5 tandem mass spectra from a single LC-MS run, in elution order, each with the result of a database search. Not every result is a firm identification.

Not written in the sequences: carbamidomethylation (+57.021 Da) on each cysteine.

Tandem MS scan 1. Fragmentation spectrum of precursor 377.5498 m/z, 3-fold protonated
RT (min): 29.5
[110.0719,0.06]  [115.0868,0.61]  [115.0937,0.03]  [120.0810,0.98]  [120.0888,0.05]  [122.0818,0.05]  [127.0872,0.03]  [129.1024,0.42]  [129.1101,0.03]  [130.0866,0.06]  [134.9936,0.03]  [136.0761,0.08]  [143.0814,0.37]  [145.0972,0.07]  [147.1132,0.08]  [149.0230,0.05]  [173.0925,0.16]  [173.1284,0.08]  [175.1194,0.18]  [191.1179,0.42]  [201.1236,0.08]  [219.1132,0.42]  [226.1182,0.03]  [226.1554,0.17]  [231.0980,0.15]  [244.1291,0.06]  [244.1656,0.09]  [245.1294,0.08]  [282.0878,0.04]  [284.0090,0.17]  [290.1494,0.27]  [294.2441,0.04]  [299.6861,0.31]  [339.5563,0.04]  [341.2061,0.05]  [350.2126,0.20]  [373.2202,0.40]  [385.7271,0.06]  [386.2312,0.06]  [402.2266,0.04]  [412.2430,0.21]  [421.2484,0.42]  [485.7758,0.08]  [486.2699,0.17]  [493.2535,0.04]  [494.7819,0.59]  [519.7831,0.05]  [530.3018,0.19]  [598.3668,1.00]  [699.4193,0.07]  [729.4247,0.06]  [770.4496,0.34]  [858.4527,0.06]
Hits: {"AAFAATPKPTR": "almost certain"}
Residues the ladder does not order: P7-K8, P9-T10
Interpreted peaks:
ion	m/z
y1	175.12
y3	373.22
y5	598.37
y5^2	299.69
y6	699.42
y6^2	350.21
y7	770.45
y7^2	385.73
y8^2	421.25
y9^2	494.78
y10^2	530.30
b2	143.08
b3	290.15
y6-H2O^2	341.21
y8-H2O^2	412.24
y9-H2O^2	485.78
y9-NH3^2	486.27
a2	115.09
int AT-CO	145.10
int AT	173.09
int AF-CO	191.12
int AF	219.11
int AAT-H2O	226.12
int PK	226.16
int AAT	244.13
imm F	120.08

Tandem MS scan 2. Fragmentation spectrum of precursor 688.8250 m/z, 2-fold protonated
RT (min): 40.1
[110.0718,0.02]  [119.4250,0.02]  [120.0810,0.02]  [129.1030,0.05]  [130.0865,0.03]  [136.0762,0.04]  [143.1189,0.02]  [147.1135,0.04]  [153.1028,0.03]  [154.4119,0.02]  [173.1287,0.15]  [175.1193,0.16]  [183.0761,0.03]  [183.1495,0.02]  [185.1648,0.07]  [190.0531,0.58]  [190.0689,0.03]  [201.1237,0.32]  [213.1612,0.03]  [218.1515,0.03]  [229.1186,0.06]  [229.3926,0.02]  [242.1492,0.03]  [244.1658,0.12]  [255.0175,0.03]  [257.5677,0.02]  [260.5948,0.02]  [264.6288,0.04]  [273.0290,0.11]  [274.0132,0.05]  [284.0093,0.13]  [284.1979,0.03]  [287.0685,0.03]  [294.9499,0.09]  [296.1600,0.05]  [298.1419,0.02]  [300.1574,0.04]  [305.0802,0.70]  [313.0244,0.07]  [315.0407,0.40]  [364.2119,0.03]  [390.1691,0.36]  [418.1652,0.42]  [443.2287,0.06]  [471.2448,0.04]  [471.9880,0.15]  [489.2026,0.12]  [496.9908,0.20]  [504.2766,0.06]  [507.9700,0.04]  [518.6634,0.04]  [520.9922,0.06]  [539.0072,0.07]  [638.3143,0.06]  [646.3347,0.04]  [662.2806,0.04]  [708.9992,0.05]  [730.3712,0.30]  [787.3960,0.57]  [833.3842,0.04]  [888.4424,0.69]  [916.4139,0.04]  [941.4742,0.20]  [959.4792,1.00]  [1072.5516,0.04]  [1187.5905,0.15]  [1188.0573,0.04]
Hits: {"(+42.01)-M(+15.99)DIATGPESLER": "almost certain"}
Residues the ladder does not order: P7-E8, S9-E11
Interpreted peaks:
ion	m/z
y1	175.12
y4	504.28
y6	730.37
y7	787.40
y8	888.44
y9	959.48
y10	1072.55
y11	1187.59
b1	190.05
b2	305.08
b3	418.17
b4	489.20
y9-H2O	941.47
y9-H2O^2	471.24
b2-H2O	287.07
a3	390.17
int SL-CO	173.13
int SL	201.12
int DI	229.12
int DIA	300.16

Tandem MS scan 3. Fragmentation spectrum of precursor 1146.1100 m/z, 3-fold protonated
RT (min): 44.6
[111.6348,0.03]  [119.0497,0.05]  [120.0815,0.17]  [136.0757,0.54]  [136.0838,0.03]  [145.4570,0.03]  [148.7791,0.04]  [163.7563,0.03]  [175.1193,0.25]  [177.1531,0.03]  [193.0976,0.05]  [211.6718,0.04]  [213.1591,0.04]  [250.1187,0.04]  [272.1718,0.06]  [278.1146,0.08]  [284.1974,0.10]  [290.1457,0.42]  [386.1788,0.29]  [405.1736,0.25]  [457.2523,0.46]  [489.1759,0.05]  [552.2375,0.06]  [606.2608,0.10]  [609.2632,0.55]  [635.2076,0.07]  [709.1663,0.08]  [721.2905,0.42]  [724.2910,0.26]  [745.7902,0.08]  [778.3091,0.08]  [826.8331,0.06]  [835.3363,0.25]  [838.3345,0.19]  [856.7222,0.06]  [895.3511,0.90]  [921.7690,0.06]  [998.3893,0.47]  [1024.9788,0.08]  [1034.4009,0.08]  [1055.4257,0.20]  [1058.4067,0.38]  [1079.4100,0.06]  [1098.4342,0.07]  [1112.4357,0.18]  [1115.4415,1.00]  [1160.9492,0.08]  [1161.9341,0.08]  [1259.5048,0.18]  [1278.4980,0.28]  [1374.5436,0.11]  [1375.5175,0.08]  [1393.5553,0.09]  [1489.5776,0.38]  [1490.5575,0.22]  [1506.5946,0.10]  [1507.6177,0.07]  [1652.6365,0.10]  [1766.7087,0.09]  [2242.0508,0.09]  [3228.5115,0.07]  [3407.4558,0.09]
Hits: {"RGGDGYDGGYGGFDDYGGYNNYGYGNDGFDDR at M+1": "highly likely"}
Residues the ladder does not order: R1-D4, G5-Y6, G17-Y19
Interpreted peaks:
ion	m/z
y1	175.12
y2	290.15
y3	405.17
y4	552.24
y5	609.26
y6	724.29
y7	838.33
y8	895.35
y9	1058.41
y10	1115.44
y11	1278.50
y13	1506.59
b4	386.18
b6	606.26
b7	721.29
b8	778.31
b9	835.34
b10	998.39
b11	1055.43
b12	1112.44
b13	1259.50
b14	1374.54
b15	1489.58
b16	1652.64
b21^2	1079.41
b22^2	1160.95
y10-NH3	1098.43
y12-NH3	1375.52
int YN-CO	250.12
int YN	278.11
imm F	120.08
imm Y	136.08

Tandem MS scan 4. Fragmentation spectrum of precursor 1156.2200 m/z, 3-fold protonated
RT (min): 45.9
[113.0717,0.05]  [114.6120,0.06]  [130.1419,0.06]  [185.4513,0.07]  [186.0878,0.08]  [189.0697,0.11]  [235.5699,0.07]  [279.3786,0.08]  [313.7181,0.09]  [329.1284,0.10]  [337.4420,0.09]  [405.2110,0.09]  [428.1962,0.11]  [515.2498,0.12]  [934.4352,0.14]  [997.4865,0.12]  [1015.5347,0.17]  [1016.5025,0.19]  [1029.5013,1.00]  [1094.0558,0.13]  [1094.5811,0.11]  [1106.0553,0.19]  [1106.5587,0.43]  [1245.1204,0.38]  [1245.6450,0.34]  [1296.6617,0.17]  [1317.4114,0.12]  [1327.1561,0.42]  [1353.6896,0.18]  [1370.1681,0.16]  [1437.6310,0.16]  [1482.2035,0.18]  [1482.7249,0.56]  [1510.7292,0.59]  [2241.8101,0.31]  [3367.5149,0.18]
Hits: {"GMASVGPQSYGGGMRPPPN(+0.98)SLAGPGLPAMNMGPGVR": "about even"}
Interpreted peaks:
ion	m/z
y10	1029.50
y10^2	515.25
y13	1296.66
y14	1353.69
y26^2	1245.12
y28^2	1370.17
y30^2	1482.72
b2	189.07
b4-H2O	329.13
b5-H2O	428.20

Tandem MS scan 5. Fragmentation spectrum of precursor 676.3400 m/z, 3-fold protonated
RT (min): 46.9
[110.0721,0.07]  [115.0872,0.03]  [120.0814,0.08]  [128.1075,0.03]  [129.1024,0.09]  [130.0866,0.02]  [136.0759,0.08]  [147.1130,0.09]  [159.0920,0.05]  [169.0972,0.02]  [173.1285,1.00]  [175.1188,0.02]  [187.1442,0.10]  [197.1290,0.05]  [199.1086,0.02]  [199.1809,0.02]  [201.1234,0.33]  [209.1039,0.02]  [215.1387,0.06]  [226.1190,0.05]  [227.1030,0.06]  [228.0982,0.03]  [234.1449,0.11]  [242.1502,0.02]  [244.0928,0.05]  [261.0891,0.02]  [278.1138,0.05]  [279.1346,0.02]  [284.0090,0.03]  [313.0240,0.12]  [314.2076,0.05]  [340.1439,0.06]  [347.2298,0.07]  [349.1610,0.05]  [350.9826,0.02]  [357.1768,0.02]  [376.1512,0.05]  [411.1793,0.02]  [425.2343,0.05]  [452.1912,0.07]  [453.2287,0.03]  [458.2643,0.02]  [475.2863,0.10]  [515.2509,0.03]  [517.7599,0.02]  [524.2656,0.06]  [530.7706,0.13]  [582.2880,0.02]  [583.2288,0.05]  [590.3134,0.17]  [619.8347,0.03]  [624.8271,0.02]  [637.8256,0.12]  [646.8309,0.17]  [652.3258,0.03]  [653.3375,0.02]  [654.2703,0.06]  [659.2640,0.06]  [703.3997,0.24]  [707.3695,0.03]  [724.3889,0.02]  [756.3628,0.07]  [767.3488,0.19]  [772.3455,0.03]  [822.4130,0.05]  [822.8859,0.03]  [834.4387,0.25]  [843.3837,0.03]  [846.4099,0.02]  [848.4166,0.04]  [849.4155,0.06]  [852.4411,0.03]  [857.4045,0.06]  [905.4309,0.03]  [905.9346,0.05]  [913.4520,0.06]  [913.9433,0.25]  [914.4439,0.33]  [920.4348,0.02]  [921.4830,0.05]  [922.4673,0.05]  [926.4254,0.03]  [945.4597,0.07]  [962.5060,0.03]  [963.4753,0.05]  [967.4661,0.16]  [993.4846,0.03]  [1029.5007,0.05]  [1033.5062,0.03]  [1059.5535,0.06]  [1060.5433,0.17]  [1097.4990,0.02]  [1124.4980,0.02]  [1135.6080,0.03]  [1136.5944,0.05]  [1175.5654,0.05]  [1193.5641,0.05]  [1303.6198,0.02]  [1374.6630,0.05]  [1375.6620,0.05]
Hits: {"SILAMHAQDPQ(+0.98)MLDQLSK": "almost certain"}
Residues the ladder does not order: S1-I2, A4-M5
Interpreted peaks:
ion	m/z
y1	147.11
y2	234.14
y3	347.23
y4	475.29
y5	590.31
y6	703.40
y7	834.44
y8	963.48
y9	1060.54
y9^2	530.77
y10	1175.57
y11	1303.62
y12	1374.66
y13^2	756.36
y15^2	857.40
y16^2	913.94
b2	201.12
b3	314.21
b6	653.34
b7	724.39
b8	852.44
b9	967.47
b11	1193.56
y1-H2O	129.10
y1-NH3	130.09
y4-NH3	458.26
y16-NH3^2	905.43
a2	173.13
int PQ(+0.98)-CO	199.11
int HA	209.10
int PQ(+0.98)	227.10
int QL	242.15
int QD	244.09
int Q(+0.98)M	261.09
int AMH	340.14
int LDQ	357.18
int AMHA	411.18
int HAQD	452.19
int LAMH	453.23
imm H	110.07
y16-NH3^2 M+1	905.93
y16^2 M+1	914.44
y12 M+1	1375.66

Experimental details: Taxon: Homo sapiens. Digestion protease: trypsin. Frag. method: HCD.